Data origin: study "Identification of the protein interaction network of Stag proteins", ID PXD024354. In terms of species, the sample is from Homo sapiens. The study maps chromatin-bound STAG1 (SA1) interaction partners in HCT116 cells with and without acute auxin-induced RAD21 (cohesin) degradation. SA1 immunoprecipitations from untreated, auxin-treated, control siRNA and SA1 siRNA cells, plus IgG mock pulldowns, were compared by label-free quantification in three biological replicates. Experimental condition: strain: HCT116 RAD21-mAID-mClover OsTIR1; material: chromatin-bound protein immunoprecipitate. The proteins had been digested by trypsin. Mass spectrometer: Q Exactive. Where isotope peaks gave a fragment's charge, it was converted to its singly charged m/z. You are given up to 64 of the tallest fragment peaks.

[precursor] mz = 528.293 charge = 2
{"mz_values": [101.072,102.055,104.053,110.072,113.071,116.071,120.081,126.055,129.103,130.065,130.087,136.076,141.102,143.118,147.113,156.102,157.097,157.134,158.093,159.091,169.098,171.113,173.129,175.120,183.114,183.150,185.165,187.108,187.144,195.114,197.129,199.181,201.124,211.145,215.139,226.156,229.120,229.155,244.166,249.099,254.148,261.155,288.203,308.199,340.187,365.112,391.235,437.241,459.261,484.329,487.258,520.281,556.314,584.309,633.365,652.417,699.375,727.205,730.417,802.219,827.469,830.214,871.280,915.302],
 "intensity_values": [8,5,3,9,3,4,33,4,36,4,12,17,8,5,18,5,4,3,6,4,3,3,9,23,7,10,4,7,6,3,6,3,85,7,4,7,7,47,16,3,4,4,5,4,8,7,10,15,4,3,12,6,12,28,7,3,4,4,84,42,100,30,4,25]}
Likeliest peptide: DIPPLEFPK (0.99)
Calculated mass: 1054.5699 Da; Bond coverage: 7 of 8; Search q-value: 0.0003; Protein: Nucleosome-remodeling factor subunit BPTF (BPTF, Q12830); Protein positions: 223-231; Taxon: Homo sapiens; Stretches of unproven order: D1-I2
Interpreted peaks:
mz,ion
827.469,y7
201.124,a2
730.417,y6
129.103,y1-H2O
120.081,Imm-F
584.309,PPLEF internal
147.113,y1
244.166,y2
437.241,PPLE internal
487.258,PLEF internal
130.087,y1-NH3
391.235,y3
183.150,IP-CO internal
340.187,PLE internal
211.145,IP internal
229.120,b2
633.365,y5
226.156,y2-H2O
520.281,y4
102.055,Imm-E
308.199,IPP internal
195.114,PP internal